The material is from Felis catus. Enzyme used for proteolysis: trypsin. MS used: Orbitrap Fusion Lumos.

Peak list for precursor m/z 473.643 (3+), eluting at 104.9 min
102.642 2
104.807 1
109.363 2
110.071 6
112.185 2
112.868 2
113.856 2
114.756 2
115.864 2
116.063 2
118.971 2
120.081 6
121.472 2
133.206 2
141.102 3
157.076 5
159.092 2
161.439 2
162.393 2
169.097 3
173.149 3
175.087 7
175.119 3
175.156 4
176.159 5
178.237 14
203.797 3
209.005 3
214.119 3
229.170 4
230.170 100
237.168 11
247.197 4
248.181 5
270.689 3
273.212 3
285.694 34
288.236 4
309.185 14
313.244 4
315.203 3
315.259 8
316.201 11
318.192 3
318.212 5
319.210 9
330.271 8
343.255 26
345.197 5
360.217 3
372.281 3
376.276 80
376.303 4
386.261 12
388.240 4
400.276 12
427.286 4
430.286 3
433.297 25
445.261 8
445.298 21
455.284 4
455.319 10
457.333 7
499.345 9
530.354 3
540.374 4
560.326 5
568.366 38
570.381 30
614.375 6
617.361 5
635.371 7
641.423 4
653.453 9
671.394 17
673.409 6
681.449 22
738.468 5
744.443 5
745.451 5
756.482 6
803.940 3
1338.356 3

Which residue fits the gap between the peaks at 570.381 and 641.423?
It works out to 71.042, which fits alanine (A) (residue mass 71.037).

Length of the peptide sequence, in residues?
The peptide has 9 residues.

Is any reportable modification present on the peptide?
Yes. The peptide carries the following: a TMT 6/10/11-plex tag on the N-terminus and a TMT 6/10/11-plex tag on K9.

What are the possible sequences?
(tmt)-IPQLPAPPK(tmt)
ID confidence: near certain

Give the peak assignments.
{"y(1)": 376.276, "y(2)^2+": 237.168, "y(3)": 570.381, "y(3)^2+": 285.694, "y(4)": 641.423, "y(5)": 738.468, "b(1)": 343.255, "b(3)": 568.366, "b(4)": 681.449, "y(2)-18": 455.319, "a(1)": 315.259, "a(3)": 540.374, "a(4)": 653.453, "whole tag": 230.170}

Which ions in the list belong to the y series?
y1, y2, y3, y4 and y5.

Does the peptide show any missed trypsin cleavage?
No missed cleavages.

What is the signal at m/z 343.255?
Assignment for m/z 343.255: b(1), i.e. the first residue (I), charge 1+.